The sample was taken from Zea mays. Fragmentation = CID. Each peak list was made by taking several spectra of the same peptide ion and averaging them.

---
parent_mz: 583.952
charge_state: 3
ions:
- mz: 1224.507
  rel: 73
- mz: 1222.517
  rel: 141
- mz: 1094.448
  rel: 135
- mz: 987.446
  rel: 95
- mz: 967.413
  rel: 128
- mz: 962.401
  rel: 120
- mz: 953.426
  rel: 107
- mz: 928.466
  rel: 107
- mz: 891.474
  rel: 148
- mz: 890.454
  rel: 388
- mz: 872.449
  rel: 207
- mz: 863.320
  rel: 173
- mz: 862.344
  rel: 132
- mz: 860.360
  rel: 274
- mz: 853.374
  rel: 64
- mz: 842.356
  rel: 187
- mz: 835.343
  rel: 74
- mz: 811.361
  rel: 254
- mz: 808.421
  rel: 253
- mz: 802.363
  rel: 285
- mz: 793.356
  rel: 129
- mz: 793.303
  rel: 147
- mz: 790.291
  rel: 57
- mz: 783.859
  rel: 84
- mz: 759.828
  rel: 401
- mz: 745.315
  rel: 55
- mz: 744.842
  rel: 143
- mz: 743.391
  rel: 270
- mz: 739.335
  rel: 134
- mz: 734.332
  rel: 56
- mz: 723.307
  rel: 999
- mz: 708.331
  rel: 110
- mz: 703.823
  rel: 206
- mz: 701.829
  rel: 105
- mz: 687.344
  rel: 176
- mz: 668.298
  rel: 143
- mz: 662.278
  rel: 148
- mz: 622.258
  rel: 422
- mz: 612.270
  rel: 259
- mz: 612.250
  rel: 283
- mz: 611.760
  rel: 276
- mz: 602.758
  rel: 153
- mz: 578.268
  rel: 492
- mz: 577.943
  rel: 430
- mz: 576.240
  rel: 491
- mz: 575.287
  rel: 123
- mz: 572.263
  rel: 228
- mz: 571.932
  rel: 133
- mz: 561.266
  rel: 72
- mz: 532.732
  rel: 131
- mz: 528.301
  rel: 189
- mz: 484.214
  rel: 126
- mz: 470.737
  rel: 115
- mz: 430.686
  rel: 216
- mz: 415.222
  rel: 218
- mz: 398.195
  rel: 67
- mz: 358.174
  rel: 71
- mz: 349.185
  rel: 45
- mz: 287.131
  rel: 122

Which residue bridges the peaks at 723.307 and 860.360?
Measured gap 137.053 versus residue mass 137.059: a match to histidine (H).

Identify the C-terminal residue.
K, that is, lysine.

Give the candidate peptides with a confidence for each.
KGSAAIAGSFHTSGESDK, probability 0.99

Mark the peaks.
int(GSAA) 287.13, b5-NH3 398.20, b5 415.22, y8++ 430.69, b6 528.30, y11++ 576.24, precursor-H2O+++ 577.94, precursor-NH3+++ 578.27, y12-H2O++ 602.76, y12++ 611.76, y12++ 13C 612.27, y6 622.26, y13++ 668.30, y14++ 703.82, y7 723.31, y15++ 739.34, b9 743.39, b16++ 744.84, b17-H2O++ 793.36, b17++ 802.36, y17++ 811.36, y8-H2O 842.36, y8 860.36, b10-H2O 872.45, b10 890.45, y10 1094.45, y12 1222.52

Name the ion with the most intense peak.
mz=723.307; ion=y7; description=the last 7 residues (TSGESDK), charge 1+

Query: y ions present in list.
y6, y7, y8, y10, y11, y12, y13, y14, y15 and y17.

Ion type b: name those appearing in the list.
b5, b6, b9, b10, b16 and b17.